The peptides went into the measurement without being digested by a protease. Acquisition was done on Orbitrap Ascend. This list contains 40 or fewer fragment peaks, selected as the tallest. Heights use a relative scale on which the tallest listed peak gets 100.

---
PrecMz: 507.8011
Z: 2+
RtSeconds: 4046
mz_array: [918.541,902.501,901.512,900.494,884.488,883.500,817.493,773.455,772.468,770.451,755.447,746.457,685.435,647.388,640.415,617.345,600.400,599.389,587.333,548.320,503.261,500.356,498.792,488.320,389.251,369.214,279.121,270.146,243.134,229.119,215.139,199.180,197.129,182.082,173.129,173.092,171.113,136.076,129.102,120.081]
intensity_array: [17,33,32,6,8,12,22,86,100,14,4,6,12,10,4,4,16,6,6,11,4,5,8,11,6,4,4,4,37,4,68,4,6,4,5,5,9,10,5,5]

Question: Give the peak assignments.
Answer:
500.356  y4+
685.435  y6+
772.468  y7+
901.512  y8+
243.134  b2+
755.447  y7-NH3+
883.500  y8-H2O+
884.488  y8-NH3+
215.139  a2+
498.792  parent-H2O++

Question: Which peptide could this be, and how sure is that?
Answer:
- IESGQLRLV, 99%

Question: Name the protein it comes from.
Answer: Scavenger receptor cysteine-rich type 1 protein M130 (CD163, Q86VB7), residues 714 to 722.